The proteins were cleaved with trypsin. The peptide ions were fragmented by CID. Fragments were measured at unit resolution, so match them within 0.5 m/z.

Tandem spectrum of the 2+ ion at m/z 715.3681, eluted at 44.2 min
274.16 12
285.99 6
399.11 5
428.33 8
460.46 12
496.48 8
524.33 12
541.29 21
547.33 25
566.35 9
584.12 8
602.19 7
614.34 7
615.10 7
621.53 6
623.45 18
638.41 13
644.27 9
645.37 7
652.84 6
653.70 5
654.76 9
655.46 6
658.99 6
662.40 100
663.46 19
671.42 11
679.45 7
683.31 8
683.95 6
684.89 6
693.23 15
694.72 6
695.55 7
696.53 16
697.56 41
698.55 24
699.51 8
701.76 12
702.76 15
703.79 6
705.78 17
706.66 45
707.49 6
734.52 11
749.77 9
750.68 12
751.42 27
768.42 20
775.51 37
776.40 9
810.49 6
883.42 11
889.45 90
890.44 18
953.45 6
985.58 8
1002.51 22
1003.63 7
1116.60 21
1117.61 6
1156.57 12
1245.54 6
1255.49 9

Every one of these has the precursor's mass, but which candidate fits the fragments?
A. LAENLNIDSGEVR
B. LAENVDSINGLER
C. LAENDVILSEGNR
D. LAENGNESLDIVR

A, which is LAENLNIDSGEVR. Matched ions (b and y): 18 for A, 8 for B, 7 for C and 11 for D.

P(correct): 99%
Fragment annotation: y6 (662.40) | y8 (889.45) | precursor-H2O^2 (706.66) | y7 (775.51) | b7-NH3 (751.42) | y5 (547.33) | y9 (1002.51) | y10 (1116.60) | b5 (541.29) | b7 (768.42) | y6 iso1 (663.46) | y11^2 (623.45) | y8 iso1 (890.44) | b6-NH3 (638.41) | b5-NH3 (524.33) | y2 (274.16) | b11 (1156.57) | b8 (883.42) | y6-H2O (644.27) | y7 iso1 (776.40) | b12 (1255.49) | y9-NH3 (985.58) | b4 (428.33) | y9 iso1 (1003.63) | y11-H2O^2 (614.34) | b9-NH3 (953.45) | y11 (1245.54) | y10 iso1 (1117.61) | y12^2 (658.99) | b6 (655.46)